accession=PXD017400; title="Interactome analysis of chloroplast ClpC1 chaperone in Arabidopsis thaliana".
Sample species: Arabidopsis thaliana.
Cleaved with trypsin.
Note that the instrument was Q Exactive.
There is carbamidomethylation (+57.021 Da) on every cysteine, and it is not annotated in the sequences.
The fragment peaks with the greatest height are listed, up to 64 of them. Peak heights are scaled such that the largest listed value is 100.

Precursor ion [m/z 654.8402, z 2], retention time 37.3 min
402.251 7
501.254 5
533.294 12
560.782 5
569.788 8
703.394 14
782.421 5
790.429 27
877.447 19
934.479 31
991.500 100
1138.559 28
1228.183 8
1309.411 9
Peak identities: {"402.251": "y4", "501.254": "b6-H2O", "533.294": "y5", "560.782": "y12-H2O 2+", "569.788": "y12 2+", "703.394": "y7", "790.429": "y8", "877.447": "y9", "934.479": "y10", "991.500": "y11", "1138.559": "y12"}
Match: GLFGGSSGLMGLGR, 0.99
Modifications: none
Monoisotopic mass: 1307.6656 Da
Bonds covered: 8 of 13
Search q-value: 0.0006
Order not shown by the fragments: G1-L2, G8-L9, G11-R14